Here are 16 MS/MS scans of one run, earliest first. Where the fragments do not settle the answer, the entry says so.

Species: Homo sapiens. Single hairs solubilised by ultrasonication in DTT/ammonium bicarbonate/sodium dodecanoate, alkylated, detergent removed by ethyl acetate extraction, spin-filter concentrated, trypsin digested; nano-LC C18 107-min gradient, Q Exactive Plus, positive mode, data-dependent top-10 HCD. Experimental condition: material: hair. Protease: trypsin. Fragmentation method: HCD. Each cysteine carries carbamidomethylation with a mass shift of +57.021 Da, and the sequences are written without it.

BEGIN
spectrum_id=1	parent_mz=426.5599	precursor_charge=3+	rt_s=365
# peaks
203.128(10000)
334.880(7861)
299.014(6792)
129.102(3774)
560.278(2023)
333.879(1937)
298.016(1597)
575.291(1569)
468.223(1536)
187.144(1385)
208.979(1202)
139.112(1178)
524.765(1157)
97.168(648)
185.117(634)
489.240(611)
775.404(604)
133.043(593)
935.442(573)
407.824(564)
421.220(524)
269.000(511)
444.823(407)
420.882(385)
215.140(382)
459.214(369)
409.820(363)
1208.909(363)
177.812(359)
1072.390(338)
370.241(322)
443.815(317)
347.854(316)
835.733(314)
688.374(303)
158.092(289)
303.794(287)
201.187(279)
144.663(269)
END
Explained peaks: {"489.240": "y4", "560.278": "y5", "688.374": "y6", "775.404": "y7", "935.442": "y8", "468.223": "y8++", "524.765": "y9++", "575.291": "y10++", "158.092": "y1-NH3", "459.214": "y8-H2O++", "420.882": "precursor-NH3+++", "133.043": "immonium C(cam)", "421.220": "precursor-NH3+++ 13C"}
Suggested sequence: KTLCSKAENAR - 99%
Mass error: +1.6 ppm
Protein match: Keratin, type I cuticular Ha5 (KRT35, Q92764)
Order not shown by the fragments: E8-R11

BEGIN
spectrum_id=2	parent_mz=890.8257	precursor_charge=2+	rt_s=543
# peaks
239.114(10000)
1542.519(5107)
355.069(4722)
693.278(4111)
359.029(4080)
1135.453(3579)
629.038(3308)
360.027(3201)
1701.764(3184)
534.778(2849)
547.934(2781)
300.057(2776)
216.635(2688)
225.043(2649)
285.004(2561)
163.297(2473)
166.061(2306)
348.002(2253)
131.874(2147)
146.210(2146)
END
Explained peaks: {"693.278": "y5", "1135.453": "y9", "1542.519": "y12", "239.114": "b2"}
Suggested sequence: THCCSPGCQPTCCR - 60%

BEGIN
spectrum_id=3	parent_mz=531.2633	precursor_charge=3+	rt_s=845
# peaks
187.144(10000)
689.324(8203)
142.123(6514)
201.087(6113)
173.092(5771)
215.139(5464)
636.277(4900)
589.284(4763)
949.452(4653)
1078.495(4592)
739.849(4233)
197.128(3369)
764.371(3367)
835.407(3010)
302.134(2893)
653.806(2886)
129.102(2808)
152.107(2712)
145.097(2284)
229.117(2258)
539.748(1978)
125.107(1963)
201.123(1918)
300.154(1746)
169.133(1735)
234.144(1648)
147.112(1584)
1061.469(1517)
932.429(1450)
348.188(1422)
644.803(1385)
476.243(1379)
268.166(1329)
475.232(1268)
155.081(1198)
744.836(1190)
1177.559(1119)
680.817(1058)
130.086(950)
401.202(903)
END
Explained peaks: {"147.112": "y1", "234.144": "y2", "348.188": "y3", "476.243": "y4", "636.277": "y5", "764.371": "y6", "835.407": "y7", "949.452": "y8", "475.232": "y8++", "1078.495": "y9", "539.748": "y9++", "1177.559": "y10", "589.284": "y10++", "653.806": "y11++", "689.324": "y12++", "739.849": "y13++", "215.139": "b2", "129.102": "y1-H2O", "130.086": "y1-NH3", "932.429": "y8-NH3", "1061.469": "y9-NH3", "644.803": "y11-H2O++", "680.817": "y12-NH3++", "197.128": "b2-H2O", "268.166": "b3-H2O", "187.144": "a2", "145.097": "int. TA-CO", "155.081": "int. TA-H2O", "173.092": "int. TA", "201.087": "int. AE", "201.123": "int. EV-CO", "229.117": "int. EV", "300.154": "int. AEV", "302.134": "int. TAE", "401.202": "int. TAEV"}
Suggested sequence: LTAEVENAKCQNSK - 99%
Mass error: +0.6 ppm
Order not shown by the fragments: none

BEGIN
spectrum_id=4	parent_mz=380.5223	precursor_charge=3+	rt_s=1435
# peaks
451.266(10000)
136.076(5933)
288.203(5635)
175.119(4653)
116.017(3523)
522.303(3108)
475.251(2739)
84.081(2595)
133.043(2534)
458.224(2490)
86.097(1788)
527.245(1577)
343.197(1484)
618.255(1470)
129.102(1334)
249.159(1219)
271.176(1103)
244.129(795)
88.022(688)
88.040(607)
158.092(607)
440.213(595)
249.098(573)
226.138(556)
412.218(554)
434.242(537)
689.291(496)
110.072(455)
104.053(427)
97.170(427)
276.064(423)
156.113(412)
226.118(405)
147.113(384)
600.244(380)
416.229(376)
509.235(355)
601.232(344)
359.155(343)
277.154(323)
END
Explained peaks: {"175.119": "y1", "288.203": "y2", "451.266": "y3", "226.138": "y3++", "522.303": "y4", "244.129": "b2", "343.197": "b3", "458.224": "b4", "618.255": "b5", "689.291": "b6", "158.092": "y1-NH3", "271.176": "y2-NH3", "434.242": "y3-NH3", "226.118": "b2-H2O", "440.213": "b4-H2O", "600.244": "b5-H2O", "601.232": "b5-NH3", "249.159": "int. YL-CO", "276.064": "int. DC", "277.154": "int. YL", "84.081": "immonium K-NH3", "86.097": "immonium L/I", "88.040": "immonium D", "133.043": "immonium C(cam)", "136.076": "immonium Y"}
Suggested sequence: KDVDCAYLR - 99%
Mass error: +0.9 ppm
Order not shown by the fragments: K1-D2

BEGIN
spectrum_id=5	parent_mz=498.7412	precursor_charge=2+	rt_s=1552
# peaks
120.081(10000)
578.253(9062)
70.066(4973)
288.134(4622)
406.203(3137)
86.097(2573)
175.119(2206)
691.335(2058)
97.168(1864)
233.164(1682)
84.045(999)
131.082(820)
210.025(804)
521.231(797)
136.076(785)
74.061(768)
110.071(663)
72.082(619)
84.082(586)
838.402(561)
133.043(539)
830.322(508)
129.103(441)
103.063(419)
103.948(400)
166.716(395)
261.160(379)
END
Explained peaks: {"175.119": "y1", "406.203": "y4", "521.231": "y5", "578.253": "y6", "691.335": "y7", "838.402": "y8", "288.134": "b3-H2O", "131.082": "a2", "233.164": "int. FL-CO", "261.160": "int. FL", "74.061": "immonium T", "86.097": "immonium L/I", "120.081": "immonium F"}
Suggested sequence: GTFLGDSGSR - 99%
Mass error: +0.6 ppm
Protein match: Isoform 3 of G-protein coupled receptor family C group 5 member D (GPRC5D, Q9NZD1-3)
Order not shown by the fragments: G1-T2, S7-S9

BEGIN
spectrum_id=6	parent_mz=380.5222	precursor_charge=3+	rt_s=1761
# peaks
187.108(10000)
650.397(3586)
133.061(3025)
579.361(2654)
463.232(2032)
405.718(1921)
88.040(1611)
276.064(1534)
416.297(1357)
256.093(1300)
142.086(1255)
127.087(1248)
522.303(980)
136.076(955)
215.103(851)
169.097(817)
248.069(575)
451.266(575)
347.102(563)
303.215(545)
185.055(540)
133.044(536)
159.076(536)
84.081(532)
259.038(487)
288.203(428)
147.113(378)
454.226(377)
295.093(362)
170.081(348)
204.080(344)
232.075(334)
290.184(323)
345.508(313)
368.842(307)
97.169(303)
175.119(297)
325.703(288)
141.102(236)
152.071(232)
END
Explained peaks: {"147.113": "y1", "303.215": "y2", "416.297": "y3", "579.361": "y4", "290.184": "y4++", "650.397": "y5", "325.703": "y5++", "405.718": "y6++", "463.232": "y7++", "215.103": "b2", "454.226": "y7-H2O++", "88.040": "a1", "187.108": "a2", "204.080": "int. CA-CO", "232.075": "int. CA", "248.069": "int. DC-CO", "276.064": "int. DC", "347.102": "int. DCA", "84.081": "immonium K-NH3", "133.044": "immonium C(cam)", "136.076": "immonium Y"}
Suggested sequence: DVDCAYLRK - 99%
Mass error: +0.6 ppm
Order not shown by the fragments: D1-V2

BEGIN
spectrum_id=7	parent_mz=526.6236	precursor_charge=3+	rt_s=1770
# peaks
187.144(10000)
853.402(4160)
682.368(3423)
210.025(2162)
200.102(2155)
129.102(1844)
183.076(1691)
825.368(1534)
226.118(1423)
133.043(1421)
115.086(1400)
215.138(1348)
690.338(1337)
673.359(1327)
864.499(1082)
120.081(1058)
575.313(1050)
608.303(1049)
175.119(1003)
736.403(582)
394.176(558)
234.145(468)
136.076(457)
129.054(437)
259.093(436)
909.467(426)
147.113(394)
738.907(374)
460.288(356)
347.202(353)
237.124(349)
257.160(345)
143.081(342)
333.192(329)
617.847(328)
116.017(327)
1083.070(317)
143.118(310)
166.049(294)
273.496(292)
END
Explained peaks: {"147.113": "y1", "234.145": "y2", "394.176": "y3", "608.303": "y5", "736.403": "y6", "864.499": "y7", "617.847": "y10++", "682.368": "y11++", "738.907": "y12++", "215.138": "b2", "129.102": "y1-H2O", "673.359": "y11-H2O++", "187.144": "a2", "257.160": "int. QK", "259.093": "int. EE", "133.043": "immonium C(cam)"}
Suggested sequence: TIEELQKKTLCSK - 99%
Mass error: -0.3 ppm
Protein match: Keratin, type I cuticular Ha5 (KRT35, Q92764)
Order not shown by the fragments: E4-Q6, T9-L10
Further peaks fit a co-eluting peptide: AQYDDIATR (2+), giving y1 175.119, b2 200.102, y3 347.202, y4 460.288, y5 575.313, y6 690.338, y7 853.402

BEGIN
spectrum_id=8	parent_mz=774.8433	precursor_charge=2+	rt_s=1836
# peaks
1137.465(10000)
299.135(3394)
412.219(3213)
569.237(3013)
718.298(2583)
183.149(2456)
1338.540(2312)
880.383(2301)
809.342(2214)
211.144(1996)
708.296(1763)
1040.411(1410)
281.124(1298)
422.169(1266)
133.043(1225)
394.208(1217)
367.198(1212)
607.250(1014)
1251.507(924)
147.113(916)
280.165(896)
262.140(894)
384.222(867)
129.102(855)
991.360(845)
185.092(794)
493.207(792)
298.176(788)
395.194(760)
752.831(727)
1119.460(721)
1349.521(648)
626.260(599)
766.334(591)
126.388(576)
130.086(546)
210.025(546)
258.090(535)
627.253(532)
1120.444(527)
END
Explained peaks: {"147.113": "y1", "262.140": "y2", "422.169": "y3", "493.207": "y4", "607.250": "y5", "708.296": "y6", "809.342": "y7", "880.383": "y8", "1040.411": "y9", "1137.465": "y10", "569.237": "y10++", "1251.507": "y11", "626.260": "y11++", "1338.540": "y12", "718.298": "y13++", "211.144": "b2", "298.176": "b3", "412.219": "b4", "129.102": "y1-H2O", "130.086": "y1-NH3", "1119.460": "y10-H2O", "1120.444": "y10-NH3", "280.165": "b3-H2O", "394.208": "b4-H2O", "395.194": "b4-NH3", "183.149": "a2", "384.222": "a4", "766.334": "precursor-NH3++", "185.092": "int. PS", "258.090": "int. PC", "281.124": "int. PSN-H2O", "299.135": "int. PSN", "627.253": "int. PSNPCA", "133.043": "immonium C(cam)"}
Suggested sequence: LPSNPCATTNACDK - 99%
Mass error: +0.8 ppm
Protein match: Keratin, type I cuticular Ha3-I (KRT33A, O76009)
Order not shown by the fragments: none

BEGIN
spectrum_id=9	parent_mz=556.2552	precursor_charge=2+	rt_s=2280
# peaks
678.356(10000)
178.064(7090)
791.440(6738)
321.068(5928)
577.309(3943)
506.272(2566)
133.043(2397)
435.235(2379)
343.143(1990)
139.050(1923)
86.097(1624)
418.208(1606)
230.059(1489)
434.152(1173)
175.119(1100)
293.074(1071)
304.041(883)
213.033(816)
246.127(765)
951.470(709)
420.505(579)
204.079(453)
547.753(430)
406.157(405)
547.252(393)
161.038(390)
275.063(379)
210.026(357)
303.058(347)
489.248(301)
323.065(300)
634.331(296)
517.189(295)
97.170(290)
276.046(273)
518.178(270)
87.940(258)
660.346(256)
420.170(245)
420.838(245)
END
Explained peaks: {"175.119": "y1", "435.235": "y3", "506.272": "y4", "577.309": "y5", "678.356": "y6", "791.440": "y7", "951.470": "y8", "321.068": "b2", "434.152": "b3", "418.208": "y3-NH3", "489.248": "y4-NH3", "660.346": "y6-H2O", "303.058": "b2-H2O", "517.189": "b4-H2O", "133.043": "a1", "293.074": "a2", "406.157": "a3", "547.252": "precursor-H2O++", "86.097": "immonium L/I", "547.753": "precursor-H2O++ 13C"}
Suggested sequence: CCITAAPYR - 99%
Mass error: +0.7 ppm
Order not shown by the fragments: P7-Y8

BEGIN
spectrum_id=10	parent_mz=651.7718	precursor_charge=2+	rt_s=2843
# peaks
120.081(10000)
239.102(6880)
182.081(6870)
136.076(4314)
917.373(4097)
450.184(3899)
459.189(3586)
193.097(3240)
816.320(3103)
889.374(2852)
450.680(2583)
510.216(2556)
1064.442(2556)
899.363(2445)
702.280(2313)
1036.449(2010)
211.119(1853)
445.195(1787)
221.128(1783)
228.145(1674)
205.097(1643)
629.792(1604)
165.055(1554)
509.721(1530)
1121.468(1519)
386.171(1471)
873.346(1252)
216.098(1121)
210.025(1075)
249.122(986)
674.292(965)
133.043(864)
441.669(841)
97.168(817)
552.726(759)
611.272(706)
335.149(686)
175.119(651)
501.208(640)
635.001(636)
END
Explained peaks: {"182.081": "y1", "239.102": "y2", "386.171": "y3", "228.145": "b2", "445.195": "b4", "702.280": "b6", "816.320": "b7", "917.373": "b8", "459.189": "b8++", "1064.442": "b9", "1121.468": "b10", "211.119": "b2-NH3", "899.363": "b8-H2O", "450.184": "b8-H2O++", "450.680": "b8-NH3++", "552.726": "b10-NH3++", "889.374": "a8", "1036.449": "a9", "205.097": "int. FG", "216.098": "int. NT", "221.128": "int. TF-CO", "249.122": "int. TF", "120.081": "immonium F", "133.043": "immonium C(cam)", "136.076": "immonium Y"}
Suggested sequence: ARCGPCNTFGY - 99%
Mass error: +0.7 ppm
Protein match: Keratin, type I cuticular Ha3-I (KRT33A, O76009)
Order not shown by the fragments: A1-R2, C3-G4, P5-C6

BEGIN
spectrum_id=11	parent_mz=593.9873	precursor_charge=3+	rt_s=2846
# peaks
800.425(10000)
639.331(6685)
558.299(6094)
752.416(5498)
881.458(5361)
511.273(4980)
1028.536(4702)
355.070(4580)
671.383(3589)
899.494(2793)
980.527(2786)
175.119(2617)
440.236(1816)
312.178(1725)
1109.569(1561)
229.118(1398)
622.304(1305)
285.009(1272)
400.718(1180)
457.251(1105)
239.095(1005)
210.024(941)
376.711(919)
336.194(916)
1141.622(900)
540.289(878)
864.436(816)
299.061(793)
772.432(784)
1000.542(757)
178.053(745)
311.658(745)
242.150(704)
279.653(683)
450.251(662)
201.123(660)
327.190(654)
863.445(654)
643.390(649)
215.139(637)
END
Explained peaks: {"175.119": "y1", "312.178": "y2", "440.236": "y3", "511.273": "y4", "639.331": "y5", "752.416": "y6", "376.711": "y6++", "881.458": "y7", "980.527": "y8", "1109.569": "y9", "457.251": "b4", "558.299": "b5", "279.653": "b5++", "671.383": "b6", "336.194": "b6++", "800.425": "b7", "400.718": "b7++", "899.494": "b8", "450.251": "b8++", "1028.536": "b9", "1141.622": "b10", "622.304": "y5-NH3", "311.658": "y5-NH3++", "863.445": "y7-H2O", "864.436": "y7-NH3", "540.289": "b5-H2O", "327.190": "b6-H2O++", "643.390": "a6", "772.432": "a7", "1000.542": "a9", "201.123": "int. EV-CO", "215.139": "int. TL", "229.118": "int. EV", "242.150": "int. LQ"}
Suggested sequence: RSVNTLEVELQAQHR - 99%
Mass error: +0.7 ppm
Protein match: Keratin, type I cytoskeletal 39 (KRT39, Q6A163)
Order not shown by the fragments: R1-N4

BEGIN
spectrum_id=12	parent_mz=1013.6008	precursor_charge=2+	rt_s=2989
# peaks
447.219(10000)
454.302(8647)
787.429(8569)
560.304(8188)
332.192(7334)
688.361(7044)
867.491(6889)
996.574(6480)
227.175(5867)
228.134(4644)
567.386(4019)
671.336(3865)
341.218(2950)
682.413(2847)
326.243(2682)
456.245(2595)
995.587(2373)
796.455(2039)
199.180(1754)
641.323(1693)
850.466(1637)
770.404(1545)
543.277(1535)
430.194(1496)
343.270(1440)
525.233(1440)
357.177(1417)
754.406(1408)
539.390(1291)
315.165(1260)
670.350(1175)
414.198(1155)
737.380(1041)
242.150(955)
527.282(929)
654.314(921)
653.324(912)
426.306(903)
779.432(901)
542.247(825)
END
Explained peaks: nothing assigned
Suggested sequence: none found

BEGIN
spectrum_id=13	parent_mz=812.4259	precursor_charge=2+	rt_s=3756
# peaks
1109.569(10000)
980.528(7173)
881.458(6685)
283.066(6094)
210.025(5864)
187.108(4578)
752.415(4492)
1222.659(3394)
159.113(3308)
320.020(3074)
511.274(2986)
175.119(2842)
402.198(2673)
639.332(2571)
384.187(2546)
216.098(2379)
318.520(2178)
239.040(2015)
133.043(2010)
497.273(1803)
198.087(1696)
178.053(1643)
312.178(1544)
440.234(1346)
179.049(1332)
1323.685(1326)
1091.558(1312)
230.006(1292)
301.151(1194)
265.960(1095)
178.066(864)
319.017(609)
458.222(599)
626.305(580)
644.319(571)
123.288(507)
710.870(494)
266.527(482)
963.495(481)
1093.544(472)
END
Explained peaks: {"175.119": "y1", "312.178": "y2", "440.234": "y3", "511.274": "y4", "639.332": "y5", "752.415": "y6", "881.458": "y7", "980.528": "y8", "1109.569": "y9", "1222.659": "y10", "187.108": "b2", "301.151": "b3", "402.198": "b4", "644.319": "b6", "963.495": "y8-NH3", "1091.558": "y9-H2O", "384.187": "b4-H2O", "497.273": "b5-H2O", "159.113": "a2", "198.087": "int. NT-H2O", "216.098": "int. NT", "458.222": "int. NTLE"}
Suggested sequence: SVNTLEVELQAQHR - 99%
Mass error: -0.2 ppm
Protein match: Keratin, type I cytoskeletal 39 (KRT39, Q6A163)
Order not shown by the fragments: S1-V2

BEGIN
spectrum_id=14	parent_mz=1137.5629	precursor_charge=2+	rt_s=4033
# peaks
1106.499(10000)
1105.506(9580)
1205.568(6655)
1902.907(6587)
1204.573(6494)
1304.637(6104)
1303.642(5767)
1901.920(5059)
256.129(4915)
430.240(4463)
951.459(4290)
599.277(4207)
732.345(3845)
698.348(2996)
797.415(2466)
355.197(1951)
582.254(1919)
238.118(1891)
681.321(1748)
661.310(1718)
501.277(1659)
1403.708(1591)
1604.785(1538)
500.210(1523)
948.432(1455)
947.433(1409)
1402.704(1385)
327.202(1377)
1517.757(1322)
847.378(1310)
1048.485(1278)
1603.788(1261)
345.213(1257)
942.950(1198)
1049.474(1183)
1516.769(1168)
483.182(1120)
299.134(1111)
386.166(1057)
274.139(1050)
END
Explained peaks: {"430.240": "y4", "501.277": "y5", "661.310": "y6", "732.345": "y7", "947.433": "y9", "1048.485": "y10", "1105.506": "y11", "1204.573": "y12", "1303.642": "y13", "1402.704": "y14", "1603.788": "y16", "1901.920": "y19", "951.459": "y19++", "274.139": "b3", "942.950": "y19-NH3++", "256.129": "b3-H2O", "355.197": "b4-H2O", "299.134": "int. PSN", "386.166": "int. PSNS", "500.210": "int. PSNSN", "599.277": "int. PSNSNV", "948.432": "y9 13C", "1205.568": "y12 13C", "1304.637": "y13 13C", "1403.708": "y14 13C", "1604.785": "y16 13C", "1902.907": "y19 13C"}
Suggested sequence: VSSVPSNSNVVVGTTNACAPSAR - 99%
Mass error: +1.9 ppm
Protein match: Keratin, type II cuticular Hb6 (KRT86, O43790)
Order not shown by the fragments: V1-S3, P5-N7, S8-N9, T15-N16, P20-R23

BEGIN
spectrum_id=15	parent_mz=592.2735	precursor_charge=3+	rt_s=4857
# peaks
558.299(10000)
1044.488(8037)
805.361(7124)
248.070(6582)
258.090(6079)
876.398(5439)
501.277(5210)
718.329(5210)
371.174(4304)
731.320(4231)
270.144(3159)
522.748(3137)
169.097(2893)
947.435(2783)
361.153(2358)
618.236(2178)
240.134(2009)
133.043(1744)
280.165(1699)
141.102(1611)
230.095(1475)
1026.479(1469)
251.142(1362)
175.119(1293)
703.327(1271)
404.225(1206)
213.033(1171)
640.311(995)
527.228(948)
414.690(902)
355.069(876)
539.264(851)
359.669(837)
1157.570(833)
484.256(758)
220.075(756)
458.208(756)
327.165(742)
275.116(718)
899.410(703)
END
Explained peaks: {"175.119": "y1", "404.225": "y4", "501.277": "y5", "251.142": "y5++", "558.299": "y6", "718.329": "y7", "359.669": "y7++", "805.361": "y8", "876.398": "y9", "947.435": "y10", "1044.488": "y11", "522.748": "y11++", "1157.570": "y12", "248.070": "b2", "361.153": "b3", "458.208": "b4", "618.236": "b5", "731.320": "b6", "899.410": "b8", "484.256": "y5-NH3", "1026.479": "y11-H2O", "220.075": "a2", "703.327": "a6", "141.102": "int. PA-CO", "169.097": "int. PA", "230.095": "int. PC-CO", "240.134": "int. PAA", "258.090": "int. PC", "327.165": "int. PAAS", "371.174": "int. CLP", "539.264": "int. PCLPA", "133.043": "immonium C(cam)"}
Suggested sequence: SCLPCLPAASCGPSAAR - 99%
Mass error: +1.5 ppm
Protein match: Keratin, type I cuticular Ha5 (KRT35, Q92764)
Order not shown by the fragments: S1-C2, S14-A16

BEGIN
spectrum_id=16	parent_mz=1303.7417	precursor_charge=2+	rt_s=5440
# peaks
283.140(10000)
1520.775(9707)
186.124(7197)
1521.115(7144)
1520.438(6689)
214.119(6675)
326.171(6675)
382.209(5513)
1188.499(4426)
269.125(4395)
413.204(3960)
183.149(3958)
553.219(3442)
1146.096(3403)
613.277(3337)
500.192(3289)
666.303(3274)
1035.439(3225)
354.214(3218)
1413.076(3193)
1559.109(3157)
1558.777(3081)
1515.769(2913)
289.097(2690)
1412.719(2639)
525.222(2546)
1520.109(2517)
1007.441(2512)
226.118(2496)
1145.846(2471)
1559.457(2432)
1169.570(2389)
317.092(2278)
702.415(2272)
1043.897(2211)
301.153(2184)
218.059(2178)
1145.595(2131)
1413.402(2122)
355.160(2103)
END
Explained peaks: nothing assigned
Suggested sequence: unknown